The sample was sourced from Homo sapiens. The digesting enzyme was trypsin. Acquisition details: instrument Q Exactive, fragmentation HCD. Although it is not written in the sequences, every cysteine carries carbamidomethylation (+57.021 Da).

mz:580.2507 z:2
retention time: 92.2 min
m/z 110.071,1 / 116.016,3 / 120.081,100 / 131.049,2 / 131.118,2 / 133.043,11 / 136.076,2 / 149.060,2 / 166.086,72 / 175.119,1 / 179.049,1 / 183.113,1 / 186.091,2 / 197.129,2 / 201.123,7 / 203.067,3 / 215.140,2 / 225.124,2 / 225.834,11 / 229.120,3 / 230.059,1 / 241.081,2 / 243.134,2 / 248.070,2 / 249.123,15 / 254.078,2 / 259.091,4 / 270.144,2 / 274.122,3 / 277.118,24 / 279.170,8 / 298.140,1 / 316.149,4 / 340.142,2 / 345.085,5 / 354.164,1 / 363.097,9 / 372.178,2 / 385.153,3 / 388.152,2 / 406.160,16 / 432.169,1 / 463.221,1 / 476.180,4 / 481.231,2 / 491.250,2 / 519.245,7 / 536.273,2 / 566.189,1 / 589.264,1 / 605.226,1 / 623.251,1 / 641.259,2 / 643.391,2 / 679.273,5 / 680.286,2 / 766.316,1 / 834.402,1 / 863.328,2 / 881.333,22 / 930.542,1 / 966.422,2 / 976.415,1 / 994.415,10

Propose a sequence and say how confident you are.
FEELCSDLF
Posterior probability: 0.99

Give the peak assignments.
* 120.081 = immonium F
* 133.043 = immonium C(cam)
* 166.086 = y1
* 201.123 = internal-DL-CO
* 203.067 = internal-SD
* 215.140 = internal-EL-CO
* 225.124 = internal-EL-H2O
* 229.120 = internal-DL
* 230.059 = internal-CS-H2O
* 241.081 = internal-EE-H2O
* 243.134 = internal-EL
* 248.070 = internal-CS
* 249.123 = a2
* 259.091 = internal-EE
* 274.122 = internal-LC
* 277.118 = b2
* 279.170 = y2
* 298.140 = internal-SDL-H2O
* 316.149 = internal-SDL
* 345.085 = internal-CSD-H2O
* 354.164 = internal-EEL-H2O
* 363.097 = internal-CSD
* 372.178 = internal-EEL
* 388.152 = b3-H2O
* 406.160 = b3
* 463.221 = y4-H2O
* 476.180 = internal-LCSD
* 481.231 = y4
* 491.250 = a4
* 519.245 = b4
* 623.251 = y5-H2O
* 641.259 = y5
* 679.273 = b5
* 863.328 = b7-H2O
* 881.333 = b7
* 966.422 = a8
* 976.415 = b8-H2O
* 994.415 = b8

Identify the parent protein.
Heat shock 70 kDa protein 1A (HSPA1A, P0DMV8), residues 302 to 310 (shared; other genes: 2).